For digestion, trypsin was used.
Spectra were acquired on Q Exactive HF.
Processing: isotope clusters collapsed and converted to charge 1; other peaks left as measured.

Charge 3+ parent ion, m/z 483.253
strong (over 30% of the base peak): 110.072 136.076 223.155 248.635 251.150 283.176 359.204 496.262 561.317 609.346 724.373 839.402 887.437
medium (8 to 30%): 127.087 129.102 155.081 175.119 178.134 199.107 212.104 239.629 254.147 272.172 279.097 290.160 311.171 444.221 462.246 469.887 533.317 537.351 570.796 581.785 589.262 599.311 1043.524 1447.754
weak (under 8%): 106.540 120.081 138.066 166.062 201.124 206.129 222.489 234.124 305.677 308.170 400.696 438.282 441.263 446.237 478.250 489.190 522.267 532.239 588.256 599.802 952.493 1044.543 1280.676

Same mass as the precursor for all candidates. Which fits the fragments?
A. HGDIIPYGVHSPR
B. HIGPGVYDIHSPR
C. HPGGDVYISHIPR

The answer is HIGPGVYDIHSPR, option B. b and y ions that find a matching peak: 7 for A, 19 for B and 4 for C.

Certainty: 99%
Interpreted peaks: a2+ at 223.155; Imm-H at 110.072; y4+ at 496.262; y7+ at 887.437; y3+ at 359.204; y4++ at 248.635; b2+ at 251.150; b7+ at 724.373; Imm-Y at 136.076; b6+ at 561.317; y5+ at 609.346; b8+ at 839.402; b5+ at 462.246; y1+ at 175.119; y2+ at 272.172; y10++ at 570.796; y9+ at 1043.524; y4-H2O++ at 239.629; y11++ at 599.311; internal-GPG at 212.104; internal-GP at 155.081; internal-YD at 279.097; a6+ at 533.317; b3-H2O+ at 290.160; internal-GP-CO at 127.087; internal-GPGV at 311.171; y7++ at 444.221; internal-PGV at 254.147; y4-H2O+ at 478.250; b9+ at 952.493; internal-PGVYD at 532.239; b3+ at 308.170; y9++ at 522.267